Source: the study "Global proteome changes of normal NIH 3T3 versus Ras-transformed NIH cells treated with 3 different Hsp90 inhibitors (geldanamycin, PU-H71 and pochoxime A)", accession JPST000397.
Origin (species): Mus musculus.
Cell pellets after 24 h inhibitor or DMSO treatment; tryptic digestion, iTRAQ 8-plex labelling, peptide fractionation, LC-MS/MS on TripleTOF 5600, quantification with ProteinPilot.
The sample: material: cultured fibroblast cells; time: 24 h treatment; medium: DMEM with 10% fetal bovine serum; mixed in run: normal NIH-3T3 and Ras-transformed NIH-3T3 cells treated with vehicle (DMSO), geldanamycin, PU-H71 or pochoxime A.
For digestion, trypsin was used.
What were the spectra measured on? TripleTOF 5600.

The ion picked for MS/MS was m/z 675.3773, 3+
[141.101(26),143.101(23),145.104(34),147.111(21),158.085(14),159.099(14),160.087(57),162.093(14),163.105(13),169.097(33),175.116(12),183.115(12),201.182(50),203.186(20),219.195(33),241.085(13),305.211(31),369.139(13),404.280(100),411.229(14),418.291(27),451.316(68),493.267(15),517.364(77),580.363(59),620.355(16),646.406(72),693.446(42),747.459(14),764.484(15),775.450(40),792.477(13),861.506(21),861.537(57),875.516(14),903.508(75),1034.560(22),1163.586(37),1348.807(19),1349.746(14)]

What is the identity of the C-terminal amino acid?
K = lysine.

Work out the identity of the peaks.
451.316 is y1 +K[iTRAQ8plex], 580.363 is y2 +E, 693.446 is y3 +L, 764.484 is y4 +A, 861.537 is y5 +P, 404.280 is b1 +[iTRAQ8plex]-V, 517.364 is b2 +I, 646.406 is b3 +E, 775.450 is b4 +E, 903.508 is b5 +Q, 1034.560 is b6 +M, 1163.586 is b7 +E, 747.459 is y4-NH3, 875.516 is a5, 141.101 is int(PA-CO), 169.097 is int(PA), 305.211 is whole tag

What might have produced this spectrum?
1) [iTRAQ8plex]-VIEEQMEPALEK[iTRAQ8plex] | 99%

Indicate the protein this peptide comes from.
Leucine-rich PPR motif-containing protein, mitochondrial (Lrpprc, Q6PB66), residues 1223 to 1234.

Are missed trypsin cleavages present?
No missed cleavages.